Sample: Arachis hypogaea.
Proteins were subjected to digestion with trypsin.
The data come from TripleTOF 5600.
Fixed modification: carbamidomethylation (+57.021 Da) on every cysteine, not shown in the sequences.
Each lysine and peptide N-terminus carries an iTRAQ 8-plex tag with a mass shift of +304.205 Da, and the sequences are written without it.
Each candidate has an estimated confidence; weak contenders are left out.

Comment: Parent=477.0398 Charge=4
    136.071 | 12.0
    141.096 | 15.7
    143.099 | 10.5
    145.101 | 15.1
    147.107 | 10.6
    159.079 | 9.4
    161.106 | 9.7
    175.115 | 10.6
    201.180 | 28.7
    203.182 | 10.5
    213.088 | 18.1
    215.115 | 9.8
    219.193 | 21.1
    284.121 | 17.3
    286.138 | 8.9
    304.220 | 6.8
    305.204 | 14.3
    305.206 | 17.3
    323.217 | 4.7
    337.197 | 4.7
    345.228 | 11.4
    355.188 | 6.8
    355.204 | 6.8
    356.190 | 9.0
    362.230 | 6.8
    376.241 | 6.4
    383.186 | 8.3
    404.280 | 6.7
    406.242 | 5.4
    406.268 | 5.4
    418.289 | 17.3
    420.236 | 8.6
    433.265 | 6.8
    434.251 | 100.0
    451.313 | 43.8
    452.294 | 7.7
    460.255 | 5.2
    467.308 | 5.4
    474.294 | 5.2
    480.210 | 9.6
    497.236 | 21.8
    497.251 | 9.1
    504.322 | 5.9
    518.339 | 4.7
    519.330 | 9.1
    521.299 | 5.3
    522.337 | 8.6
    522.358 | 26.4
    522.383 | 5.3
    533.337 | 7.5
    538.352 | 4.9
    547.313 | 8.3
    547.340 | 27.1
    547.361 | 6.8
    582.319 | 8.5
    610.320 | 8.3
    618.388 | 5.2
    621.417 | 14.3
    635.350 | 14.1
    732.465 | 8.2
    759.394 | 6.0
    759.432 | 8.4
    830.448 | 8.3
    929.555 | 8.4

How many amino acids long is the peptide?
A total of 12 residues.

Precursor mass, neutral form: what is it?
Taking the proton mass 1.00728 off the m/z and then multiplying by 4 gives 1904.130 Da.

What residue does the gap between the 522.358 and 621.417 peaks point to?
The gap equals 99.059 and corresponds to valine (V), which has a residue mass of 99.068.

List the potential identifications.
EIPDAVNIQVAK, confident, 99%

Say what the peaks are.
y1 451.313; y2 522.358; y3 621.417; y7 2+ 538.352; b1 434.251; b2 547.340; b4 759.432; b5 830.448; y4-NH3 732.465; a1 406.268; PDA internal 284.121; DAV internal 286.138; NIQ internal 356.190; PDAVN internal 497.236; PDAVNI internal 610.320

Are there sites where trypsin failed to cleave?
It has none.